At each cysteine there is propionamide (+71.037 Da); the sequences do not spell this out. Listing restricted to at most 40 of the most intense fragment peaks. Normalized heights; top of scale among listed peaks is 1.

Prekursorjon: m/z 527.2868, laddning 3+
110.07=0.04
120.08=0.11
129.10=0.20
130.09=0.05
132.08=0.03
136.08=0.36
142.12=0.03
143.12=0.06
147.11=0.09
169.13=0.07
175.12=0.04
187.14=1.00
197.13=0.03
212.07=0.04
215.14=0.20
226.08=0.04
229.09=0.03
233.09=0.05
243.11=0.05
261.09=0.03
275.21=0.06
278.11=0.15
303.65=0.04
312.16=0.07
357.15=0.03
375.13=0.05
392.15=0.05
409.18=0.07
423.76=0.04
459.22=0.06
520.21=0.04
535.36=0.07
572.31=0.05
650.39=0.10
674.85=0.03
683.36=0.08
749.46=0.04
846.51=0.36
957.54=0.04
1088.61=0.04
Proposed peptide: TLYNNQPVDFLKK, probability 0.99
Modifications: none
Elemental formula: C73H114N18O21
Calculated monoisotopic mass: 1578.8406 Da
Precursor error: -1.3 ppm
Explained intensity: 84%
Bond coverage: 8 of 12
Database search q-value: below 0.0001
Protein match: Bleomycin hydrolase (BLMH, A0AAA9S1Z8)
Position in protein: 311-323
Taxon: Bos taurus
Explained peaks:
120.08 imm. F
129.10 y1-H2O
130.09 y1-NH3
136.08 imm. Y
147.11 y1
187.14 a2
197.13 b2-H2O
215.14 b2
229.09 internal NN
243.11 internal NQ
275.21 y2
278.11 internal YN
312.16 internal PVD
357.15 internal NNQ
392.15 internal YNN
423.76 y7++
459.22 internal PVDF
520.21 internal YNNQ
535.36 y4
650.39 y5
674.85 y11-NH3++
683.36 y11++
749.46 y6
846.51 y7
957.54 y8-NH3
1088.61 y9

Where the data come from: The sample was taken from Bos taurus. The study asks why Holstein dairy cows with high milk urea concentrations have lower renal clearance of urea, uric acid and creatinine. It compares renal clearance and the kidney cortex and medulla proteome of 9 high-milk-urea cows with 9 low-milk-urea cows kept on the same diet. Sample details: strain: German Holstein; material: kidney cortex and medulla; medium: total mixed ration, 15% crude protein. Peptides were produced with trypsin as the protease. Source instrument: Q Exactive HF.